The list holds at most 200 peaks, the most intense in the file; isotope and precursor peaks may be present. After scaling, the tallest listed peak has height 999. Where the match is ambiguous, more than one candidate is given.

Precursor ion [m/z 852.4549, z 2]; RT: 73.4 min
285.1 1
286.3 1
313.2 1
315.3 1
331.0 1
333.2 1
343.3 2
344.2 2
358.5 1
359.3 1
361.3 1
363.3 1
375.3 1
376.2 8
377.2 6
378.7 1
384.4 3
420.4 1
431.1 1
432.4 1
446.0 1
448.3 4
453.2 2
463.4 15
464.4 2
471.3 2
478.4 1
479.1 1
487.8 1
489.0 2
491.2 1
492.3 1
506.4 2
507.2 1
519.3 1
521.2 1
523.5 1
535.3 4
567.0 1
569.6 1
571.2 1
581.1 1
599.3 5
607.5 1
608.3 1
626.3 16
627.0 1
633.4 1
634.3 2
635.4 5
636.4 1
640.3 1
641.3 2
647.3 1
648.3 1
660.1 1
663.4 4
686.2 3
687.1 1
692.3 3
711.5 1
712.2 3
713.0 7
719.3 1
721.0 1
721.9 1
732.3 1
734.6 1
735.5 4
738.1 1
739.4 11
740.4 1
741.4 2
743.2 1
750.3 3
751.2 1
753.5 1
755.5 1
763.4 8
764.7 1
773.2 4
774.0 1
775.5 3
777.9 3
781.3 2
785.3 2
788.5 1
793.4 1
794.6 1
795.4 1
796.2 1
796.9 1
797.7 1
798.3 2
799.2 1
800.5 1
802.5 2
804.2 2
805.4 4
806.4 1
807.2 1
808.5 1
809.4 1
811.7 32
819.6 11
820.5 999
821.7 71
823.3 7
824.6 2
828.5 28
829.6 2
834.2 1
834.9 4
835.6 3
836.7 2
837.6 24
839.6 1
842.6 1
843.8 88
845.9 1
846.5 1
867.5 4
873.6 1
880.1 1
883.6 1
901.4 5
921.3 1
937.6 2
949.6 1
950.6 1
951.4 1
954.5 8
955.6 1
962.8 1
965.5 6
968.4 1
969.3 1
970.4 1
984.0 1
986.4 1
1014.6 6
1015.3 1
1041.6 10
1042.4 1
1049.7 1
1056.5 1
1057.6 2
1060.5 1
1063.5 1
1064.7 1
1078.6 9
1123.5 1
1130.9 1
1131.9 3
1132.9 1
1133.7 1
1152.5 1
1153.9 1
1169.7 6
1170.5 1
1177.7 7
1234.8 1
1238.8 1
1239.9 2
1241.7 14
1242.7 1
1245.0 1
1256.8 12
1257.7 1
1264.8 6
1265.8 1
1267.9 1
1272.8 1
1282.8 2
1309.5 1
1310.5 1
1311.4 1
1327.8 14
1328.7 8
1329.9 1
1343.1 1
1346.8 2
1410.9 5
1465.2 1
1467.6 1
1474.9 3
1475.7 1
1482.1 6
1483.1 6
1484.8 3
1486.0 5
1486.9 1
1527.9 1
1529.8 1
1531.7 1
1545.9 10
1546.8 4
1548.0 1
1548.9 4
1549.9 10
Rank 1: [TMT6plex]-M[Oxidation]ASQSSQLYSK[TMT6plex]
Confidence: 99%
Mods: a TMT 6/10/11-plex tag on the N-terminus, oxidation on M1 and a TMT 6/10/11-plex tag on K11
Elemental formula: C67[13C]8H124N16[15N]2O24S
Theoretical neutral mass: 1702.8966 Da
Share of listed intensity explained: 64%
Backbone bonds with an ion: 1 of 10
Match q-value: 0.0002
Source protein: NAD(P) transhydrogenase, mitochondrial (PAPYR_8461, B0F474)
Position in protein: 860-870
Observed mass: 1702.895 Da
Order taken from the database: M1-S6, Q7-K11
Fragment assignments: 820.5 -> b6-NH3, 837.6 -> b6, 843.8 -> prec-H2O++

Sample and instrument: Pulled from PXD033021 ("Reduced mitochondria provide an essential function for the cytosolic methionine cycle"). Sample origin: Paratrimastix pyriformis. Sample conditions: material: cells; tmt channels: differential centrifugation subcellular fractions (LOPIT). The protein sample was treated with trypsin for digestion. MS2 spectra: CID, acquired on Orbitrap Fusion. Expect fragment mass errors of up to 0.5 m/z.